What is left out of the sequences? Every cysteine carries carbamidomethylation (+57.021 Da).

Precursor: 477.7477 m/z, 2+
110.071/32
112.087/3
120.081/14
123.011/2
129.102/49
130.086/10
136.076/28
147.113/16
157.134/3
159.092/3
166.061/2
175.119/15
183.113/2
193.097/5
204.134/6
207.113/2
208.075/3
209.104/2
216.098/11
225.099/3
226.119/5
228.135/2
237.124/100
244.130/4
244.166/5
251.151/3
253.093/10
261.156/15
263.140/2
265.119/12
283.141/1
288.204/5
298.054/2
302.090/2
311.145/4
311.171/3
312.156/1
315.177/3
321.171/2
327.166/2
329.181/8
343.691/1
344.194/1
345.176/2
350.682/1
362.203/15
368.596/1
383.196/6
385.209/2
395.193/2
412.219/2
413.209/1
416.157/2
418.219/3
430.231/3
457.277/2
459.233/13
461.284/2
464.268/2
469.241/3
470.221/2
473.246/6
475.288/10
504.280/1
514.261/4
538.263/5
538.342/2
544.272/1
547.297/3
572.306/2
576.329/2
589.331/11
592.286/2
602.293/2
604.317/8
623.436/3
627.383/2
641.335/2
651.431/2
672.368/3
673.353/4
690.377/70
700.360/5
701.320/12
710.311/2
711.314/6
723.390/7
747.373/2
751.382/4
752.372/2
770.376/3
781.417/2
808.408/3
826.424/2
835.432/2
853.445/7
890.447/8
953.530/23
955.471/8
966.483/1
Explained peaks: y1 +K 147.113, y2 +N 261.156, y3 +T 362.203, y4 +L 475.288, y5 +N 589.331, y6 +T 690.377, y7 +Y 853.445, b2 +TY 265.119, y1-18 129.102, y1-17 130.086, y2-17 244.130, y3-18 344.194, y3-17 345.176, y4-18 457.277, y5-17 572.306, y6-18 672.368, y6-17 673.353, y7-18 835.432, y7-18^2 418.219, a2 237.124, int TN 216.098, int NL 228.135, int TNL-18 311.171, int TNL 329.181, int TNLT 430.231, immonium Y 136.076
Match: TYTNLTNK (confidence 0.99)
PTMs: none
Molecular formula: C41H67N11O15
Calculated monoisotopic mass: 953.4818 Da
Precursor mass error: -1.0 ppm
Bond coverage: 7 of 7

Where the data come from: Proteins were proteolysed with trypsin. Measurements were performed with Orbitrap Exploris 480 as the instrument.